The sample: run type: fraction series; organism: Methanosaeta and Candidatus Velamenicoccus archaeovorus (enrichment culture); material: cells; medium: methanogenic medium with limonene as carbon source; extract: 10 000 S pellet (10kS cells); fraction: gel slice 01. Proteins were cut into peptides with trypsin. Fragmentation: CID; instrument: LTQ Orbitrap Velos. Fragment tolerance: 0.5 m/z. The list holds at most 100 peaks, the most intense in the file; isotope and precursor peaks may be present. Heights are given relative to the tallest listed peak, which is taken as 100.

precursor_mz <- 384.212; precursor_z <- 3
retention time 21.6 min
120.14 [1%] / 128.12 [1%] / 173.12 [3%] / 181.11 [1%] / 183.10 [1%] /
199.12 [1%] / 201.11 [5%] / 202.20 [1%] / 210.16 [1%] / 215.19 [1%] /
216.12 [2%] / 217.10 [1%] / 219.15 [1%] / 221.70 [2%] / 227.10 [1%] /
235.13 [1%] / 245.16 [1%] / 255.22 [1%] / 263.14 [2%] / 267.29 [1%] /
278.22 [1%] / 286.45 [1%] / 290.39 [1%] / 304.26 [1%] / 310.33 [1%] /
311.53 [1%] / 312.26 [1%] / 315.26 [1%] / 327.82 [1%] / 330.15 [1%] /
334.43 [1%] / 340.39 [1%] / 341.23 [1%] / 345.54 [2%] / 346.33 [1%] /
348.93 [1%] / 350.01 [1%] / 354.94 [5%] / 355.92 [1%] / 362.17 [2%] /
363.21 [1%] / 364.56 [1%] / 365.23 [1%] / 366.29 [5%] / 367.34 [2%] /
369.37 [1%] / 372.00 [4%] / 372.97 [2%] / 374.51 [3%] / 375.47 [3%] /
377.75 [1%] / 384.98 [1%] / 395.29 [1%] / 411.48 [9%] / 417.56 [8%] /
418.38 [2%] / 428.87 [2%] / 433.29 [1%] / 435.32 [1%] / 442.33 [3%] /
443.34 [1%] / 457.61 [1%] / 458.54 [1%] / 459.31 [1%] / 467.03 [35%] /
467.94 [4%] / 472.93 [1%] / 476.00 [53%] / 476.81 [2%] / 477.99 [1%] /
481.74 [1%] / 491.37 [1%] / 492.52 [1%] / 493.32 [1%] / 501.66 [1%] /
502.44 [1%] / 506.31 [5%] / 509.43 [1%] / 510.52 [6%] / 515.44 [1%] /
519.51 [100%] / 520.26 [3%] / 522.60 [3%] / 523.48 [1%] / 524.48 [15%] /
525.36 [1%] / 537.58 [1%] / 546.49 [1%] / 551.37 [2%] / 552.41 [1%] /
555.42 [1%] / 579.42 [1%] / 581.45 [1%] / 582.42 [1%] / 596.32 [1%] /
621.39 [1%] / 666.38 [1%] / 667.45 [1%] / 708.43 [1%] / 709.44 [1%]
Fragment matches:
201.11: b2
221.70: y4(2+)
411.48: y7(2+)
442.33: y4
443.34: y4 13C
467.03: y8-18(2+)
476.00: y8(2+)
519.51: y9(2+)
Peptide: ISEIEHPAVR
Chance of being right: 99%
Modified residues: none; Chemical formula: C50H83N15O16; Matched intensity: 61%; Precursor neutral mass: 1149.614 Da; Order not fixed by the main ion series: I4-H6, P7-R10